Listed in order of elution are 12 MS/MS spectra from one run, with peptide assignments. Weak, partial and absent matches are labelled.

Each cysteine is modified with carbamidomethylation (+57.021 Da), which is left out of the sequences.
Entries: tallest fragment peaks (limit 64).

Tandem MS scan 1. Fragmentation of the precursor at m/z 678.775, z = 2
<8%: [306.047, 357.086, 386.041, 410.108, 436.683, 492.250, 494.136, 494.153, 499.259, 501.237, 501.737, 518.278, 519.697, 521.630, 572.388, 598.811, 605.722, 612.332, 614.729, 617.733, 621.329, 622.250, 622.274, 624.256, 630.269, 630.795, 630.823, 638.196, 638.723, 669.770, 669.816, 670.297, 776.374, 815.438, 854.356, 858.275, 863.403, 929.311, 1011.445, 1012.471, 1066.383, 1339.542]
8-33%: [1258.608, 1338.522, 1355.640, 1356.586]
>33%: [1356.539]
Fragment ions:
499.259	y5
776.374	y8 +GYG
863.403	y9 +S
622.250	y11++ +Y(ph)H
357.086	b2 +(ac)-AY(ph)
494.136	b3 +H
638.196	b5 +SG
858.275	b7 +YG
929.311	b8 +A
1066.383	b9 +H
605.722	b11++ +GS
669.770	precursor-H2O++
1356.539	precursor
First choice: (ac)-AY(ph)HSGYGAHGSK
Confidence: 90%
Backbone bonds with an ion: 9 of 11
Order taken from the database: Y6-G7, G10-S11

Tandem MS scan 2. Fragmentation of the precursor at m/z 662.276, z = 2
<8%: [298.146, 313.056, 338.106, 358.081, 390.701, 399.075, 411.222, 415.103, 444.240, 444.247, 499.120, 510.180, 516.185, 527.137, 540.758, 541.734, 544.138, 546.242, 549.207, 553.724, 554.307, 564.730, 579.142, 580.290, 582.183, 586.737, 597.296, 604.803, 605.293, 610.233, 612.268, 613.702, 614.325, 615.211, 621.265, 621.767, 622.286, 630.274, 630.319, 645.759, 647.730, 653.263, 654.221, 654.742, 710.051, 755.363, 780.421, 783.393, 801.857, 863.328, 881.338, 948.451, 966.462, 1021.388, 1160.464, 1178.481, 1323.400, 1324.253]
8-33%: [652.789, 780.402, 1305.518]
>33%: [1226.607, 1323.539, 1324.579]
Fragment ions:
554.307	y4
780.402	y6 +PE
390.701	y6++
966.462	y8 +GE
540.758	y9++ +N
358.081	b2 +Y(ph)N
415.103	b3 +G
544.138	b4 +E
948.451	y8-H2O
653.263	precursor-H2O++
1323.539	precursor
First choice: Y(ph)NGEPEHIER
Confidence: 90%
Backbone bonds with an ion: 5 of 9
Order taken from the database: P5-E6, H7-R10

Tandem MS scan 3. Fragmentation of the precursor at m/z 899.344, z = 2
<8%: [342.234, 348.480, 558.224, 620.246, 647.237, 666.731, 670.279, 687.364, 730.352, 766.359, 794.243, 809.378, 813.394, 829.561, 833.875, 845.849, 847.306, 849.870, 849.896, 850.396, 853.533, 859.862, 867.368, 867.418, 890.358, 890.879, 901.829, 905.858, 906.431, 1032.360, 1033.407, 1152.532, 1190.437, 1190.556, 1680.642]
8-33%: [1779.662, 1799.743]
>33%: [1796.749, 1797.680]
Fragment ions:
867.368	y7
794.243	b7
1032.360	b9 +HT
1797.680	precursor
First choice: DGY(ph)GSPHHTPPY(ph)GPR
Confidence: 20%
Alternative assignments: DGYGS(ph)PHHTPPY(ph)GPR [20%]; DGY(ph)GSPHHT(ph)PPYGPR [10%]; DGYGS(ph)PHHT(ph)PPYGPR [5%]
These differ only in where the modification sits.

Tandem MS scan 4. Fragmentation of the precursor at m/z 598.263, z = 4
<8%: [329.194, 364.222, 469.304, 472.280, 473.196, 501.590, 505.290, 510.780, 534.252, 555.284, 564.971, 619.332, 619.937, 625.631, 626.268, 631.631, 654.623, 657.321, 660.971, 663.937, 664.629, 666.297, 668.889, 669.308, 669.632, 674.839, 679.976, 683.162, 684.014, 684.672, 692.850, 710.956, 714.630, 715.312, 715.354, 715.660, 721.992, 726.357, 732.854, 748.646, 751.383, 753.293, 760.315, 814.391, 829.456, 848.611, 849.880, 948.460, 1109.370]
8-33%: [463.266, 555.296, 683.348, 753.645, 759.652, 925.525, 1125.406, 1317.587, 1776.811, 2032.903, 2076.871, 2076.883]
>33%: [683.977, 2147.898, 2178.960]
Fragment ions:
329.194	y3 +PGR
925.525	y8
463.266	y8++
2076.871	y17
2147.898	y18 +A
759.652	y19+++ +E
1317.587	y11-NH3
751.383	y13-H3PO4++
1776.811	y15-H3PO4
2178.960	y19-H3PO4
First choice: LEASDCDHQQNS(ph)PTLERPGR
Confidence: 85%
Backbone bonds with an ion: 5 of 19
Order taken from the database: S4-S12, P13-R17, P18-R20

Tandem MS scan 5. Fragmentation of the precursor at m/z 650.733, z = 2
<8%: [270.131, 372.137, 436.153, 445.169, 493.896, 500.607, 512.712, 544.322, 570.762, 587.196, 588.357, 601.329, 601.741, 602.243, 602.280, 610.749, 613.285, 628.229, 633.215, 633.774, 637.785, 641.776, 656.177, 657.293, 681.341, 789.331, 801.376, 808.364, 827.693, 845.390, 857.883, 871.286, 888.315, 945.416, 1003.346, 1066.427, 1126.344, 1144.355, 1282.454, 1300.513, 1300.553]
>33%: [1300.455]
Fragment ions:
888.315	y5
1003.346	y6 +D
656.177	b4
1126.344	b7 +Y(ph)AR
871.286	y5-NH3
436.153	y5-NH3++
601.741	precursor-H3PO4++
1300.455	precursor
602.243	precursor-H3PO4++ iso1
First choice: (pyro)-QWDY(ph)Y(ph)ARR
Confidence: 90%
Backbone bonds with an ion: 4 of 7
Order taken from the database: Q1-W2, Y5-R7

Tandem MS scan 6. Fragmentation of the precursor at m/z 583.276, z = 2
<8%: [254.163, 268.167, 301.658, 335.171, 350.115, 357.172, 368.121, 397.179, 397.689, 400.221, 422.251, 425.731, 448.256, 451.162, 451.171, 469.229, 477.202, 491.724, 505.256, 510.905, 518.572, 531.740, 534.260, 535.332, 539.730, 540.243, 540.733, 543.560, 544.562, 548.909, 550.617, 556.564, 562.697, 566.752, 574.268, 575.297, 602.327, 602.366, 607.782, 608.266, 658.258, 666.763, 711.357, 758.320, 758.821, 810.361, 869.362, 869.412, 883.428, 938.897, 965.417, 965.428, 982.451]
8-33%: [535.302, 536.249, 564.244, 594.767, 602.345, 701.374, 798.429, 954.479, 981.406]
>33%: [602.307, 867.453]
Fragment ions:
505.256	y4
602.307	y5 +P
301.658	y5++
701.374	y6 +V
798.429	y7 +P
965.428	y8 +S(ph)
368.121	b3 +LSS(ph)
564.244	b5 +PV
867.453	y8-H3PO4
954.479	y9-H3PO4
350.115	b3-H2O
536.249	a5
574.268	precursor-H2O++
268.167	int(VPA)
451.162	int(SS(ph)PV)
First choice: LSS(ph)PVPAVCR
Confidence: 98%
Backbone bonds with an ion: 5 of 9
Order taken from the database: L1-S2, A7-R10

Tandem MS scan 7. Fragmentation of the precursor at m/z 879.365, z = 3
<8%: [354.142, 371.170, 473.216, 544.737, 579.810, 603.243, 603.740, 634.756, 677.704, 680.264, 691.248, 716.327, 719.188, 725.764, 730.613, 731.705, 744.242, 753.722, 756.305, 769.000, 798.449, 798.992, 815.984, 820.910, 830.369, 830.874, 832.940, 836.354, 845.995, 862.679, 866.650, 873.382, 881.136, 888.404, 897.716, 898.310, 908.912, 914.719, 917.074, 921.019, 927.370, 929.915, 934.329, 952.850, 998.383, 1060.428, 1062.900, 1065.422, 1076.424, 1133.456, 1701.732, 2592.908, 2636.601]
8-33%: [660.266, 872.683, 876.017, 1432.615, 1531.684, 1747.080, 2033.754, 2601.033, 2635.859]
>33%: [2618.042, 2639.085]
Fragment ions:
691.248	y5
934.329	y7 +NE
660.266	y10++ +KQE
1432.615	y11 +I
1531.684	y12 +V
830.369	y13++ +Q
1133.456	y17++
371.170	b3 +QNQ
908.912	b14++
354.142	b3-NH3
744.242	b5-NH3
830.874	y13++ iso1
First choice: QNQFY(ph)DTQVIKQENESGY(ph)ER
Confidence: 70%
Alternative assignments: QNQFY(ph)DTQVIKQENES(ph)GYER [20%]
These differ only in where the modification sits.

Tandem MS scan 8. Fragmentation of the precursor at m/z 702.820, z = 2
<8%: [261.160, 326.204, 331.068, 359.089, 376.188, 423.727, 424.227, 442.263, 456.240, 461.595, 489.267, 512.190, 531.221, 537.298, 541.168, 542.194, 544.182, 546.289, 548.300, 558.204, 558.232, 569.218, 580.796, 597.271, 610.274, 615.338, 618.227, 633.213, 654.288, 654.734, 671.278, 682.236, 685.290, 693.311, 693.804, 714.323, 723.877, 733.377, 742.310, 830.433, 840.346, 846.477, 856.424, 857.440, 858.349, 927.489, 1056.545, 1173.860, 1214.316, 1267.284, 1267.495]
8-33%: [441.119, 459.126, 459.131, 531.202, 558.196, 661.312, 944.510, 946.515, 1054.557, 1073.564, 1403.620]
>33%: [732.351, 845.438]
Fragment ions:
424.227	y7++
946.515	y8 +V
331.068	b2 +SY(ph)
459.126	b4 +AG
558.196	b5 +V
1056.545	y10-H2O
441.119	b4-H2O
693.804	precursor-H2O++
First choice: SY(ph)AGVAVIHKS(ph)L
Confidence: 85%
Backbone bonds with an ion: 3 of 11
Order taken from the database: S1-Y2, A3-G4, A6-L12

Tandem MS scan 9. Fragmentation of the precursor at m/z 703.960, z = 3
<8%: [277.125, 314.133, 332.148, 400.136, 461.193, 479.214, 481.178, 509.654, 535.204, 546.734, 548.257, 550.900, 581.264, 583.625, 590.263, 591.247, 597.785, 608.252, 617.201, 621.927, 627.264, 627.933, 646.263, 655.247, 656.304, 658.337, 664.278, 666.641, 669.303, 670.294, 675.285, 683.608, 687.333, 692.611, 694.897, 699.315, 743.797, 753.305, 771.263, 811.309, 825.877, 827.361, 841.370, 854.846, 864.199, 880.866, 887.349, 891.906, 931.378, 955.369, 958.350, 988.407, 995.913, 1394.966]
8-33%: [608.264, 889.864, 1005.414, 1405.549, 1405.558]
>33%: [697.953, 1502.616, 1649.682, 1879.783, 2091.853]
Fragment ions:
687.333	y4
1405.558	y10
1502.616	y11 +P
1649.682	y12 +F
889.864	y13++ +E
1879.783	y14 +T
627.264	y14+++
332.148	b3 +TET
461.193	b4 +E
608.252	b5 +F
400.136	y2-H2O
670.294	y4-NH3
880.866	y13-H2O++
995.913	y15-H2O++
314.133	b3-H2O
931.378	b8-H2O
1405.549	b12-H2O
697.953	precursor-H2O+++
First choice: TETEFPDEDEETRLY(ph)R
Confidence: 90%
Backbone bonds with an ion: 6 of 15
Order taken from the database: T1-E2, D7-T12, R13-R16

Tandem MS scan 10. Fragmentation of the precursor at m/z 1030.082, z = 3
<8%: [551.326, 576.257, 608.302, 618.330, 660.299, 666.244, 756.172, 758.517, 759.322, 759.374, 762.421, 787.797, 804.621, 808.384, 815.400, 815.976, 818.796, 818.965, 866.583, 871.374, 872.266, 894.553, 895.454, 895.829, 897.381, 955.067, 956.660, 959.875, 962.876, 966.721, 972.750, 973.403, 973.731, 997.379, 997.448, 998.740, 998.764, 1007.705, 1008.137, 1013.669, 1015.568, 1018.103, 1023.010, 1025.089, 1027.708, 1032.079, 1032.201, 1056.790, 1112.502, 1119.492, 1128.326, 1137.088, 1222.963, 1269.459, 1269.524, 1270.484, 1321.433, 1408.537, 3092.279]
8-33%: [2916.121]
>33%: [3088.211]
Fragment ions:
1112.502	y9
962.876	y15++
1269.459	y20++
2916.121	y24
551.326	b6
3088.211	precursor
First choice: TAPPALPTGY(ph)DS(ph)EEEEESRPMSYDEK
Confidence: 20%
Alternative assignments: TAPPALPTGY(ph)DSEEEEESRPMSY(ph)DEK [15%]
These differ only in where the modification sits.

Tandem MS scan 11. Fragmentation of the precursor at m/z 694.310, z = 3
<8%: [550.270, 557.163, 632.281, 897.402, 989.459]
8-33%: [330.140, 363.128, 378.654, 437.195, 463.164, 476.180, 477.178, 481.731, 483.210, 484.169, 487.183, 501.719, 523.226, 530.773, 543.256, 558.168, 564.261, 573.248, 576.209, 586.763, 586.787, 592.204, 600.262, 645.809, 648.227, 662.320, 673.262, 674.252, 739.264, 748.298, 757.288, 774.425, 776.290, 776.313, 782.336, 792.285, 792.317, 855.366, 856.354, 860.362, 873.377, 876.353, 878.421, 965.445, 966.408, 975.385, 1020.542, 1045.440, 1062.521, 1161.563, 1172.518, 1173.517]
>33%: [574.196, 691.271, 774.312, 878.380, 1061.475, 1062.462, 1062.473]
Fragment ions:
878.380	y6
483.210	y7++ +S
1062.462	y8 +P
463.164	b4
592.204	b5 +E
691.271	b6 +V
792.317	b7 +T
860.362	y6-H2O
1045.440	y8-NH3
523.226	y8-NH3++
1172.518	y9-H2O
586.763	y9-H2O++
574.196	b5-H2O
673.262	b6-H2O
674.252	b6-NH3
774.312	b7-H2O
873.377	b8-H2O
First choice: CTNSEVTVQPSPY(ph)LSYR
Confidence: 65%
Alternative assignments: CTNSEVTVQPSPYLSY(ph)R [25%]
These differ only in where the modification sits.

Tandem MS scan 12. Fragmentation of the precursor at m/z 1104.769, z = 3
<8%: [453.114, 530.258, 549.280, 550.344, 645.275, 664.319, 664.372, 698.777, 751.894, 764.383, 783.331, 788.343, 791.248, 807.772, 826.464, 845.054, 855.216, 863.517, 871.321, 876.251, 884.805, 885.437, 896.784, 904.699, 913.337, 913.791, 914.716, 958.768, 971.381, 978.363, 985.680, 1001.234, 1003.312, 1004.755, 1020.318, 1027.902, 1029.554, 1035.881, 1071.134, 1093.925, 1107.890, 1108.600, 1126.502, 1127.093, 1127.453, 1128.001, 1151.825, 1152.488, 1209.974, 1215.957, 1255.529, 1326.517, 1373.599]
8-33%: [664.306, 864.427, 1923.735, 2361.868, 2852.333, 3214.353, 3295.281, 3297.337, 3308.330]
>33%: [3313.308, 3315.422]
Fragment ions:
549.280	y4
664.306	y5 +D
864.427	y7 +TV
1107.890	b18++
2361.868	b19 +F
783.331	y12-NH3++
913.337	b16-H2O++
1215.957	b20-H2O++
First choice: SAVHY(ph)DEESGSEEETLQY(ph)FSTVDPNYR
Confidence: 20%
Alternative assignments: S(ph)AVHYDEESGSEEETLQY(ph)FSTVDPNYR [5%]; SAVHYDEESGSEEETLQY(ph)FS(ph)TVDPNYR [5%]
These differ only in where the modification sits.

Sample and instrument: Material from Homo sapiens was analysed. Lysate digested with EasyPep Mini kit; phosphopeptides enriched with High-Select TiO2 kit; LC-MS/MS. Experimental condition: strain: HEK293T; material: cell lysate; extract: TiO2 phosphopeptide enrichment. Protein cleavage by trypsin.